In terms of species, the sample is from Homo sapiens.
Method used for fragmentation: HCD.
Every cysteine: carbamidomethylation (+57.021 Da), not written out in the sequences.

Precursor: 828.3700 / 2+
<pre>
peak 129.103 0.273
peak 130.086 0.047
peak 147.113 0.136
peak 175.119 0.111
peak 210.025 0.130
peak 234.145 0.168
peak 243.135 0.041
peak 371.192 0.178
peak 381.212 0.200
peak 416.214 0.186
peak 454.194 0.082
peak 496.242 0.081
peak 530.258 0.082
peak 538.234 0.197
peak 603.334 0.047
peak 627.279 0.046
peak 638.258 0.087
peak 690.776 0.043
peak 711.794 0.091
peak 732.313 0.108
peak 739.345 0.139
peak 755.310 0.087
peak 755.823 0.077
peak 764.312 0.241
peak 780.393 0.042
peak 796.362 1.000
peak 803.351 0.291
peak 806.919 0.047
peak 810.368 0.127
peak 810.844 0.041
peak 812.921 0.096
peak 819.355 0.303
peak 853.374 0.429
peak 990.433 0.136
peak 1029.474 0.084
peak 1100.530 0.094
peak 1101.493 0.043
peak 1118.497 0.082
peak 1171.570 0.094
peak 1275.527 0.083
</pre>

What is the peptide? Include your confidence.
  KFM(ox)DQHPEMDFSK [confident]

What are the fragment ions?
129.10	y1-18
130.09	y1-17
147.11	y1
234.15	y2
381.21	y3
496.24	y4
538.23	b4
627.28	y5
638.26	b10^2
690.78	y11^2
711.79	b11^2
732.31	y12-64^2
755.31	b12^2
764.31	y12^2
796.36	p-64^2
803.35	b6
819.36	p-18^2
853.37	y7
990.43	y8
1118.50	y9

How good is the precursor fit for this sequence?
m/z (calc) = 828.3633; error = +8.1 ppm.

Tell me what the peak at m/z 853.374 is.
You are looking at y7 at m/z 853.374, which corresponds to the last 7 residues (PEMDFSK), charge 1+.

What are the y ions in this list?
y1, y2, y3, y4, y5, y7, y8, y9, y11 and y12.